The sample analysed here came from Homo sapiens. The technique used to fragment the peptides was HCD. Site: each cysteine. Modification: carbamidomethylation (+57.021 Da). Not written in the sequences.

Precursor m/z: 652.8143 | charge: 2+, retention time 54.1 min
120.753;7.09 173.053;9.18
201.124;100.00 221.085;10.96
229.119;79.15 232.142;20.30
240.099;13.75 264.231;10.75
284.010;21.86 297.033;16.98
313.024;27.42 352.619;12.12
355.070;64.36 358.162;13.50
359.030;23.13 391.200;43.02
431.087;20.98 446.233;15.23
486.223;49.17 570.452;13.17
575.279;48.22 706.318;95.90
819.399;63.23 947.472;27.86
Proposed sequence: DLEQLMEDVGR (confident, 99%)
Modifications: none | Theoretical neutral mass: 1303.6078 Da | Mass error: +4.8 ppm | Intensity explained: 63% | Bonds covered: 7 of 10 | Protein match: Zinc finger CW-type PWWP domain protein 1 (ZCWPW1, Q9H0M4) | Observed mass: 1303.614 Da
Assignments:
201.12 → a2
706.32 → y6
229.12 → b2
819.40 → y7
486.22 → b4
575.28 → y5
947.47 → y8
232.14 → y2
446.23 → y4
358.16 → b3